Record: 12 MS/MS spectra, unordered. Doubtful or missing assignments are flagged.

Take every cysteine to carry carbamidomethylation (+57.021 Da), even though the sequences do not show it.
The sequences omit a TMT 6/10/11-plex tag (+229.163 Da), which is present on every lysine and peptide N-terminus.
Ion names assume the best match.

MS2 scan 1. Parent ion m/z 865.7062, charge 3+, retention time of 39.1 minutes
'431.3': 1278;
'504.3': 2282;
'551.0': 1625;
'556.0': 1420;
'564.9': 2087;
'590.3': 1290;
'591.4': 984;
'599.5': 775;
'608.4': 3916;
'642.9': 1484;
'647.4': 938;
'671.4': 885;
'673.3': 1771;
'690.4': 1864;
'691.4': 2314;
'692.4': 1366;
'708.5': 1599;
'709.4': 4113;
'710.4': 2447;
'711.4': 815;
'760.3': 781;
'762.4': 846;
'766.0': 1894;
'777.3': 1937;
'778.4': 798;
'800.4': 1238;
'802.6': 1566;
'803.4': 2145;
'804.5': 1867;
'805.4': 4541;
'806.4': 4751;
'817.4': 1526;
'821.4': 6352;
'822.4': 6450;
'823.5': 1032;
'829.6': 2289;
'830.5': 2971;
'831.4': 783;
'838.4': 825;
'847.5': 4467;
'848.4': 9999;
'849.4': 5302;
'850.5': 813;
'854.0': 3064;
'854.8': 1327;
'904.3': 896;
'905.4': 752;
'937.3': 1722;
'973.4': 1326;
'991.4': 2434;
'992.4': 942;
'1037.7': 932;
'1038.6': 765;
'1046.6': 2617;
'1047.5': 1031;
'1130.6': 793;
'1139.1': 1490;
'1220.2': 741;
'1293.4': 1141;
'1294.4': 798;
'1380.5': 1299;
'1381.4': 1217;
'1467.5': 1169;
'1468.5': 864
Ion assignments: 608.4 b11++, 1046.6 b20++, 991.4 b9+, 504.3 y5+, 564.9 b10++ or y17+++, 777.3 y8+, 766.0 b15++, 690.4 y7+, 673.3 b5+, 937.3 y9+, 817.4 b7+, 1139.1 b22++, 642.9 b12-H2O++, 1380.5 y14+, 590.3 y11++, 800.4 b7-NH3+, 1381.4 y14+ M+1, 1467.5 y15+, 1293.4 y13+, 992.4 b9+ M+1, 647.4 y13++, 904.3 b8+, 671.4 b13-H2O++, 1468.5 y15+ M+1, 778.4 y8+ M+1, 1294.4 y13+ M+1, 760.3 y8-NH3+
Call: GSNGQGSSSHSSGGNQCSGEGQGSR [99%]
Protein's organism: Homo sapiens

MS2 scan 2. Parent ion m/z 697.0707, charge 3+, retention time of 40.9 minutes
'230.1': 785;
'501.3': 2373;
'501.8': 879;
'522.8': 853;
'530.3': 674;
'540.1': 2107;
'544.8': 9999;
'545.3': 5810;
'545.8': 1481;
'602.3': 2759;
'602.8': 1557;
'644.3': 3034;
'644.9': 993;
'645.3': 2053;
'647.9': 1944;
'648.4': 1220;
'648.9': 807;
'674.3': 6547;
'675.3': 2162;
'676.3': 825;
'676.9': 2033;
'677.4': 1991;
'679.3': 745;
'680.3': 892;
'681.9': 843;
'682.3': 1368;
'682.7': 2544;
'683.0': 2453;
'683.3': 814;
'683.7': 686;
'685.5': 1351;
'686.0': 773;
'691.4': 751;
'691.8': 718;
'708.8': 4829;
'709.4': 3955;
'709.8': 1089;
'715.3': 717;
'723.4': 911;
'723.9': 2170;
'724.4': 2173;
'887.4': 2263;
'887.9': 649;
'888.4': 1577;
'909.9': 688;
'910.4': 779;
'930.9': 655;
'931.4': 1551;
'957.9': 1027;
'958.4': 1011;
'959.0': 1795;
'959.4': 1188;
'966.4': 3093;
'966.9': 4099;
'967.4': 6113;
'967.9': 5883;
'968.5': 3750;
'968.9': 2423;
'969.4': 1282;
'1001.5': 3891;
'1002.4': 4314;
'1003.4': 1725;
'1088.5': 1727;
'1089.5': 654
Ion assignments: 544.8 y8++ or b6++, 1001.5 y7+ or b5+, 644.3 y6+, 602.3 y9++, 723.9 b7++, 540.1 y11+++, 1088.5 y8+ or b6+, 957.9 b12++, 501.8 y7++ or b5++, 691.4 precursor-H2O+++, 909.9 b11++, 530.3 y5-NH3+
Call: QNGKDSKPSSTPR [98%]
Protein's organism: Homo sapiens

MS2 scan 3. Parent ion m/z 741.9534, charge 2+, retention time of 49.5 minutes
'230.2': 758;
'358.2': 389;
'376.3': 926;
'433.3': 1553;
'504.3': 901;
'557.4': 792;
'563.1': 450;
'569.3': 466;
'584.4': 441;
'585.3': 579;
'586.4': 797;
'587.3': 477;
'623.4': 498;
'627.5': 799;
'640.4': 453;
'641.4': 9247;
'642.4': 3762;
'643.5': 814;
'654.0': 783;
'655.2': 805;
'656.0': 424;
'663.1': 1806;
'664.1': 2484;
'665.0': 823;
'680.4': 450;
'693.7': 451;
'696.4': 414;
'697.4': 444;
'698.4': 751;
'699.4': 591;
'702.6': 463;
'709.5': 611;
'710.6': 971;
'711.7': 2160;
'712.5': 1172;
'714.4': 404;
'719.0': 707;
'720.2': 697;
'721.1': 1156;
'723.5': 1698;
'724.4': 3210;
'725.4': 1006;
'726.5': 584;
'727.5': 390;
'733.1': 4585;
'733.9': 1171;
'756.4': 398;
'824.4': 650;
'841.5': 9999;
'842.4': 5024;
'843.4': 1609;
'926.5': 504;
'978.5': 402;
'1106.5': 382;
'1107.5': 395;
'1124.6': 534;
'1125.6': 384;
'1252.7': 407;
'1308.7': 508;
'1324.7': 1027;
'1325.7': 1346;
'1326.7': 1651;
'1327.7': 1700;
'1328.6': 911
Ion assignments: 841.5 b5+, 641.4 y4+, 842.4 b5+ M+1, 642.4 y4+ M+1, 433.3 y2+, 376.3 y1+, 504.3 y3+, 627.5 b3+, 824.4 b5-NH3+, 709.5 b4-NH3+, 726.5 b4+, 623.4 y4-H2O+, 563.1 y8++, 978.5 b6+, 756.4 y5+, 358.2 b1+
Call: QIRVDHAGK via the M+1 peak [99%]

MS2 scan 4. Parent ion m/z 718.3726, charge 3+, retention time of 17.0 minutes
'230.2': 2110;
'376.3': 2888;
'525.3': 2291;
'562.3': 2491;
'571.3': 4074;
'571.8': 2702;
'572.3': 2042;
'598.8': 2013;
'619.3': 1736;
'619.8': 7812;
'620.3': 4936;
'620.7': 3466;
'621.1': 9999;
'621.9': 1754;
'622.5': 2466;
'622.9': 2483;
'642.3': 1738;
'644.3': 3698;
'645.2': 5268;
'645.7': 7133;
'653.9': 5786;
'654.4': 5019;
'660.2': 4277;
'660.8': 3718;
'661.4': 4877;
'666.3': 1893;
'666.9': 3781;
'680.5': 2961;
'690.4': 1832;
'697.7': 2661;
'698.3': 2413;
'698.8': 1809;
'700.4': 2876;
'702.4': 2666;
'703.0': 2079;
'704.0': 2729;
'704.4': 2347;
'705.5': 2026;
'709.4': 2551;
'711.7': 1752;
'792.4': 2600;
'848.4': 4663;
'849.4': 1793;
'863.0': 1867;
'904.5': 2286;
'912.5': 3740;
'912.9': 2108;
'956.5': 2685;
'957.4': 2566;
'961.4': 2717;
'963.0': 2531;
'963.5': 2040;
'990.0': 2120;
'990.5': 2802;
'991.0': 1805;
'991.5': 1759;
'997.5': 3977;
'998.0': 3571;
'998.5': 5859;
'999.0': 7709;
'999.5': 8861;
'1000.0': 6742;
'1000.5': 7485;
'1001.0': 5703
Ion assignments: 621.1 y7++, 912.5 b5+ or y11++, 376.3 y1+, 956.5 y5+, 702.4 y8++, 709.4 y3+, 562.3 y2+, 525.3 b6++, 598.8 b7++, 642.3 b8++
Call: VPHWYHFSCFWK via the M+1 peak [90%]
Protein's organism: Homo sapiens

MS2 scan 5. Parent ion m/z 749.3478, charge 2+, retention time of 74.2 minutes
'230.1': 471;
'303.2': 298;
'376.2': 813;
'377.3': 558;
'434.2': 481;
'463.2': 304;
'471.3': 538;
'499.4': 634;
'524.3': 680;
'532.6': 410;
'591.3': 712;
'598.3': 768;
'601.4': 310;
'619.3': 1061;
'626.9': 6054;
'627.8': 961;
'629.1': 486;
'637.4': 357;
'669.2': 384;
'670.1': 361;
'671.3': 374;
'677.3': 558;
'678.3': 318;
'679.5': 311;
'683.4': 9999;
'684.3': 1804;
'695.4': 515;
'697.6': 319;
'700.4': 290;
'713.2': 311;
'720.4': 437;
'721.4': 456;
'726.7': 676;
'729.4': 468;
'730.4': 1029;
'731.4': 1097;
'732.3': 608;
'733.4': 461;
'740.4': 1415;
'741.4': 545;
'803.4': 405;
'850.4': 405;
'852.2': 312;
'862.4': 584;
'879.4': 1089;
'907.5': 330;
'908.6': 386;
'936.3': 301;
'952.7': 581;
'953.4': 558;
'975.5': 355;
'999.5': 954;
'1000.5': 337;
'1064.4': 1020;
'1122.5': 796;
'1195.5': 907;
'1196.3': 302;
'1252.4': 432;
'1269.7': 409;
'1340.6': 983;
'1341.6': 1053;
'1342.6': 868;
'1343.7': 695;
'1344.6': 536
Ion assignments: 740.4 precursor-H2O++, 731.4 b5-NH3+, 879.4 b6+, 619.3 y7+, 730.4 b5-H2O+, 1064.4 b9+, 1195.5 b10+, 862.4 b6-NH3+, 677.3 b4+, 434.2 y4+, 720.4 a5+, 1252.4 b11+, 803.4 y9-H2O+, 975.5 b8-H2O+, 678.3 b4+ M+1, 1196.3 b10+ M+1, 936.3 b7+, 303.2 y3+
Call: MGQMAMGGAMGIN [99%]

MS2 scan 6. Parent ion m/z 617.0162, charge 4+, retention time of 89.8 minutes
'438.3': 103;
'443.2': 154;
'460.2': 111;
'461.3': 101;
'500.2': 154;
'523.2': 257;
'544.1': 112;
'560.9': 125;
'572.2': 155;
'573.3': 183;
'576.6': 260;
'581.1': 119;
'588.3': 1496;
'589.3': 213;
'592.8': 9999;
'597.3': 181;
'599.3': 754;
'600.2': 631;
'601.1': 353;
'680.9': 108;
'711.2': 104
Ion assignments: no ion series assigned
Call: none found

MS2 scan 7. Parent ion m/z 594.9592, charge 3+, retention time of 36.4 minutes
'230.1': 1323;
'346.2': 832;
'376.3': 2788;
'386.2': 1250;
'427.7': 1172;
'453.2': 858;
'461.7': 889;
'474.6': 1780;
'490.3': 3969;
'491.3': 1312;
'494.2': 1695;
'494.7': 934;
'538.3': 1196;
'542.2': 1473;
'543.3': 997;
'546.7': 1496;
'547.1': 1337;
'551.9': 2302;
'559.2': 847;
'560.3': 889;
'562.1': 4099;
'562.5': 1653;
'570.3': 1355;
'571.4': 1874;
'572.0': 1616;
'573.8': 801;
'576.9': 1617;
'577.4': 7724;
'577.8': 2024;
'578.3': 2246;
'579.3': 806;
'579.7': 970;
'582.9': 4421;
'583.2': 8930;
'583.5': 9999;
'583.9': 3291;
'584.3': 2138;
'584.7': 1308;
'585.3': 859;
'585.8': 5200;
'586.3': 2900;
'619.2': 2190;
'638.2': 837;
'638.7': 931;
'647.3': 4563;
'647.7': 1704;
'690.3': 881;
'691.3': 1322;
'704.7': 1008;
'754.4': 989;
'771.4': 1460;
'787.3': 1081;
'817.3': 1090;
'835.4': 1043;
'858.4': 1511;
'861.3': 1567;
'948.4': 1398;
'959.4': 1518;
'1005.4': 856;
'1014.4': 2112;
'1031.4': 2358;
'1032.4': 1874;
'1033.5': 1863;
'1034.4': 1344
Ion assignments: 577.4 y3+, 647.3 b12++, 490.3 y2+, 376.3 y1+, 474.6 b8++, 861.3 b7+, 948.4 b8+, 691.3 y4+, 491.3 y2+ M+1, 835.4 y6+, 461.7 y7++, 560.3 y3-NH3+, 690.3 b5+, 1005.4 b9+
Call: GNSSN(+0.98)GNSGSNSNK [80%]; or GN(+0.98)SSNGNSGSNSNK [20%]
Protein's organism: Homo sapiens

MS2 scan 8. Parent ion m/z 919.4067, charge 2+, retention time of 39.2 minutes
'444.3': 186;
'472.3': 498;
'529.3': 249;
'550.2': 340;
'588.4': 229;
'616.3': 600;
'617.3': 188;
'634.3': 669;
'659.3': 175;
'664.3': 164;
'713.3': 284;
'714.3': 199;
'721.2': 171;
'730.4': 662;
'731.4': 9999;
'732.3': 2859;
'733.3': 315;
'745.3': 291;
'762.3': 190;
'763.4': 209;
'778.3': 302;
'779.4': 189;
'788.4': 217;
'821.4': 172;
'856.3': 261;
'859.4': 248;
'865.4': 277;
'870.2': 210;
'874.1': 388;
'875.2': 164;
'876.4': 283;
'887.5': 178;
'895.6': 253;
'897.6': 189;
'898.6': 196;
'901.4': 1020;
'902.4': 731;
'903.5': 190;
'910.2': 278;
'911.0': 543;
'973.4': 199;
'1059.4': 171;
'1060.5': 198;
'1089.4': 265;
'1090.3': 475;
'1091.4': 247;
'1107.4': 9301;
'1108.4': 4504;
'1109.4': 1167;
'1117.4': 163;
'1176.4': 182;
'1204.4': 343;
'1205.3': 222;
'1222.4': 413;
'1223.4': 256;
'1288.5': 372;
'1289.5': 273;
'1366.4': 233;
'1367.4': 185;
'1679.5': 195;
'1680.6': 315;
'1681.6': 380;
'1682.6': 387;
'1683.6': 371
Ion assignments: 731.4 b6+, 1107.4 y11+, 1108.4 y11+ M+1, 732.3 b6+ M+1, 616.3 b5+, 472.3 b3+, 1090.3 y11-NH3+, 1222.4 y12+, 1288.5 b13+, 1204.4 y12-H2O+, 550.2 y4+, 778.3 y7+, 713.3 b6-H2O+, 865.4 y8+, 1289.5 b13+ M+1, 1089.4 y11-H2O+, 1223.4 y12+ M+1, 529.3 b4+, 1091.4 y11-NH3+ M+1, 1366.4 y14+, 588.4 a5+, 1205.3 y12-H2O+ M+1, 788.4 b7+, 973.4 b9+, 1060.5 b10+, 779.4 y7+ M+1, 617.3 b5+ M+1, 444.3 a3+, 1367.4 y14+ M+1, 721.2 y6+, 664.3 y5+
Call: GGQGSN(+0.98)GQGSGGNQCSR [99%]
Protein's organism: Homo sapiens

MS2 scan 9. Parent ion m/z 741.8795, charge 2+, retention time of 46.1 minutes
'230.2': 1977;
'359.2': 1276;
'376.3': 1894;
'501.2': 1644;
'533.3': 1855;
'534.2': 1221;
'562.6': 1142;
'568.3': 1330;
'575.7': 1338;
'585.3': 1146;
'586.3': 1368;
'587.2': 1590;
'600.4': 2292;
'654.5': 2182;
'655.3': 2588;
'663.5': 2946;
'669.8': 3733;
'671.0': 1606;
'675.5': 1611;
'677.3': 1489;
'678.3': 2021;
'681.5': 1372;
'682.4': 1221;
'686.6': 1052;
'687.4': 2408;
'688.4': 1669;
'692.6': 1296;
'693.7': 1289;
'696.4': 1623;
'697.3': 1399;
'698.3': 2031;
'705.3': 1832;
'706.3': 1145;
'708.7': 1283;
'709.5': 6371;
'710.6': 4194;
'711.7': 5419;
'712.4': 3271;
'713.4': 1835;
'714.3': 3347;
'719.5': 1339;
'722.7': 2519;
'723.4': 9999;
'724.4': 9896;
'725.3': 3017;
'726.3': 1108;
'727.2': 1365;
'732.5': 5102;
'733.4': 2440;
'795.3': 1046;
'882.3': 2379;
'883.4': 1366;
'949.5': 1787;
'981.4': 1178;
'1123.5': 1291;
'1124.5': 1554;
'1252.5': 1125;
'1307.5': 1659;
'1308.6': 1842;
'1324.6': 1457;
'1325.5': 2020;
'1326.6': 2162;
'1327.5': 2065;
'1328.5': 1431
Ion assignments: 732.5 precursor-H2O++, 687.4 b5+, 882.3 y8+, 600.4 b4+, 1307.5 b11+, 501.2 b3+, 587.2 y5+, 883.4 y8+ M+1, 1123.5 y11+, 359.2 b1+, 981.4 y9+, 562.6 y11++, 795.3 y7+
Call: EAAVSHAGSMHR via the M+1 peak [98%]

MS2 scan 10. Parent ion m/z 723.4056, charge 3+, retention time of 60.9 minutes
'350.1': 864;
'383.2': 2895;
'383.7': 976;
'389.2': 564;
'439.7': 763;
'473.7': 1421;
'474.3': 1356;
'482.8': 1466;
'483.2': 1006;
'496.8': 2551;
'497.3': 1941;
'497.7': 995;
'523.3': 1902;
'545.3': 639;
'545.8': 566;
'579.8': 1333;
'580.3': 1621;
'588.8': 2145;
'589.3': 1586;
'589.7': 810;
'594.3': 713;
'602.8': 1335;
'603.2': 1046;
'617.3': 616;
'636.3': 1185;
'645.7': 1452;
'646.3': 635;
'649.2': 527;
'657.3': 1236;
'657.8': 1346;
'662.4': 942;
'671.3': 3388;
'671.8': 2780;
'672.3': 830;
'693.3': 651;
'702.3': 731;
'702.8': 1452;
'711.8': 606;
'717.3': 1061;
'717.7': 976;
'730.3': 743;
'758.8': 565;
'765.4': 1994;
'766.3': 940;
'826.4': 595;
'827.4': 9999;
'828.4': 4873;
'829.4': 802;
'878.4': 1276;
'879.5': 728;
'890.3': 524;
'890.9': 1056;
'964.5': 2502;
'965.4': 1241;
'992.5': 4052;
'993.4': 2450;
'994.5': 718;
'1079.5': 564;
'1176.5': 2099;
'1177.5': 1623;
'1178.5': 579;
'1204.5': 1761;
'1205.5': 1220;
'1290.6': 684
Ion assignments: 765.4 b7+, 523.3 y6+, 878.4 b8+, 636.3 y7+, 717.7 precursor-H2O+++, 766.3 b7+ M+1, 879.5 b8+ M+1, 1290.6 y15+, 693.3 y8+
Call: GAVGPPGLDGLPGASGLPGPVGP [75%]

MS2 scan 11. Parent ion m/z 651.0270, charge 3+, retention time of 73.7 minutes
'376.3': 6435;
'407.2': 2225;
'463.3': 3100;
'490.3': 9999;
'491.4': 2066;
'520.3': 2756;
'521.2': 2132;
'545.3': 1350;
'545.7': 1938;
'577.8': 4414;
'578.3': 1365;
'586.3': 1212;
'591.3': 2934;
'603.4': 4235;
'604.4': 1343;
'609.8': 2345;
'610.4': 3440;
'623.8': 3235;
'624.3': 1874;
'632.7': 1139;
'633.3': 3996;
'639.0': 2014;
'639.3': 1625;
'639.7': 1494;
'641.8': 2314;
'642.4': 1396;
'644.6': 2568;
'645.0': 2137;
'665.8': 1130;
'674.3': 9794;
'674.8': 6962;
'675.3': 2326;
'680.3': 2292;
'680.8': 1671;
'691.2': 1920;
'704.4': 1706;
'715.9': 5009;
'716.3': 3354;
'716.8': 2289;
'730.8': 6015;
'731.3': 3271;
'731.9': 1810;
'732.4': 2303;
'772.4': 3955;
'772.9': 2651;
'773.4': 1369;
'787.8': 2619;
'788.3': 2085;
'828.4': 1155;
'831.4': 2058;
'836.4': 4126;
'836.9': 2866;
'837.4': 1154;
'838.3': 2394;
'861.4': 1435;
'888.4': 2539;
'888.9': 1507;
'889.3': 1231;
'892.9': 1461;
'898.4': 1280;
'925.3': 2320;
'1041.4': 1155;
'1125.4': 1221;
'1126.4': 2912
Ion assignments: no ion series assigned
Call: unassigned

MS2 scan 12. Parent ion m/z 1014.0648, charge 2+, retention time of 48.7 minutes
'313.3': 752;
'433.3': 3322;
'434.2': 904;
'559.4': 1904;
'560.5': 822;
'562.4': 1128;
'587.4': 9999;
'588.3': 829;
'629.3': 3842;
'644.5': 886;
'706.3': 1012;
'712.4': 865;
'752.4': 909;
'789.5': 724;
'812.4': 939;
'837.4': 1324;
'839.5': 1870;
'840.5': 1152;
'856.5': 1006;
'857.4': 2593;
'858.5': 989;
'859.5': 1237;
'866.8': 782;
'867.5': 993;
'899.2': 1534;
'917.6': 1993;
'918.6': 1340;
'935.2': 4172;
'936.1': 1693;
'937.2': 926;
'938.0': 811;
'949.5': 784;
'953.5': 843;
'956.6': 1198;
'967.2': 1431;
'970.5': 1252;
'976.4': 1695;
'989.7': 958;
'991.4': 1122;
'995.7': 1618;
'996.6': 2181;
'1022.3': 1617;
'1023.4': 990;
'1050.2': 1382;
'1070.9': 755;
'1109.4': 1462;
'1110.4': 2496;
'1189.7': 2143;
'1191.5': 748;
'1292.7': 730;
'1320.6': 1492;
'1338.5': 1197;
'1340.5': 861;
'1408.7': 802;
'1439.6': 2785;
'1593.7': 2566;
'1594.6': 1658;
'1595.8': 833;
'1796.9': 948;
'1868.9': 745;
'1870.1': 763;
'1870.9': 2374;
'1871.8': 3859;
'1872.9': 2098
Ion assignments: 587.4 b1+, 433.3 y2+, 1439.6 y12+, 1593.7 b11+, 1189.7 b7+, 917.6 b4+, 559.4 a1+, 976.4 a5+, 1594.6 b11+ M+1, 1022.3 y8+, 1320.6 b8+, 1109.4 y9+, 918.6 b4+ M+1, 837.4 y6+, 1338.5 y11+, 562.4 y3+, 706.3 y5+, 1023.4 y8+ M+1, 434.2 y2+ M+1, 588.3 b1+ M+1, 1292.7 a8+, 789.5 b3+
Call: KTTQSGQMSGEGK via the M+1 peak [99%]

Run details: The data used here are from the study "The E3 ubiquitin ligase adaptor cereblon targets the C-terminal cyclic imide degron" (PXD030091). The study covers Homo sapiens and Bos taurus. The enzyme used for digestion was trypsin. The instrument in this experiment was Orbitrap Fusion Lumos; ions were fragmented by CID. Low-resolution MS/MS; allow 0.5 m/z on fragment masses.